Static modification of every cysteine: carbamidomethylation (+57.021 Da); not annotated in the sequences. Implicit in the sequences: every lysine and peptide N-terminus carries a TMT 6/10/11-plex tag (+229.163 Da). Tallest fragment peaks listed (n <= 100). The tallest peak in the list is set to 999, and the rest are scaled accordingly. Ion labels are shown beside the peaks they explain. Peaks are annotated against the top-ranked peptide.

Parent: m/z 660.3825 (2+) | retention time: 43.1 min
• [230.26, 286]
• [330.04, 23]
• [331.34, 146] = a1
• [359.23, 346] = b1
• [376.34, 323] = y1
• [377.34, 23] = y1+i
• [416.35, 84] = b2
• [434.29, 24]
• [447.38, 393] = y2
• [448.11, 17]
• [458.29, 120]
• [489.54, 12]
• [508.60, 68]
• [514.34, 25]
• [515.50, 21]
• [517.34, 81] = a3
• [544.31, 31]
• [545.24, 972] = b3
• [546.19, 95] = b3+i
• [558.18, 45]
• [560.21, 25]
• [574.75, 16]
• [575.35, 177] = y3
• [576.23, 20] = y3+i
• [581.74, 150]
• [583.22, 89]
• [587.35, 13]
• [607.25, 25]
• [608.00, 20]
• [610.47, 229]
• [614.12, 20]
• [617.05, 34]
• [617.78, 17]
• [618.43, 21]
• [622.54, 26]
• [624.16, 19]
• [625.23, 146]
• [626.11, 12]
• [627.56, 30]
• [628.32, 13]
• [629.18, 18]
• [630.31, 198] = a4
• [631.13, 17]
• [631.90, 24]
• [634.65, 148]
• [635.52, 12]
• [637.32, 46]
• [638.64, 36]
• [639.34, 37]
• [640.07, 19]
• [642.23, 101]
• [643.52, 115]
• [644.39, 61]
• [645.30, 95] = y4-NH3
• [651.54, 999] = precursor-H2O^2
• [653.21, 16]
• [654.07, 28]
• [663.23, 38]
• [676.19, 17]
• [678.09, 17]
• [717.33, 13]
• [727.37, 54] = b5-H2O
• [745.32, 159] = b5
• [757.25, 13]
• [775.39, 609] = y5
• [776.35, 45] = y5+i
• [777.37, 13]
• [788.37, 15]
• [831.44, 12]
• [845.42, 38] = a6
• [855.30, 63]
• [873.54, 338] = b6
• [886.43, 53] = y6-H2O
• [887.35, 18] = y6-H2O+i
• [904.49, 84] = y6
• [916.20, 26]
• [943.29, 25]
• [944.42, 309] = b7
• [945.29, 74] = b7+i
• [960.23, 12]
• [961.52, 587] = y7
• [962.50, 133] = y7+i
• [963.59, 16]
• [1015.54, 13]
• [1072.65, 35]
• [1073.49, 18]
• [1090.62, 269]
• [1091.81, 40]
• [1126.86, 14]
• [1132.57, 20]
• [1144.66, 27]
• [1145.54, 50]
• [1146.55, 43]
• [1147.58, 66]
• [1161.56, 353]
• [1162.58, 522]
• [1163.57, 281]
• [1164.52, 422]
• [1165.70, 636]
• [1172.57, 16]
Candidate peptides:
* EGELSQAK (almost certain, 99%)
PTMs: only the fixed ones
Intensity explained: 55%
Bonds covered: 6 of 7
Source protein: A-kinase anchor protein 5 (Akap5, D3YVF0)
Protein positions: 369-376
Organism: Mus musculus
Neutral mass: 1318.750 Da

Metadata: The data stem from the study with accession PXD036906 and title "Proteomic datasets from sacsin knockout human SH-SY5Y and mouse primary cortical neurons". Sample source (organism): Mus musculus. For digestion, trypsin was used. Fragmentation was carried out by CID. The fragment scans are low resolution (about ±0.5 m/z).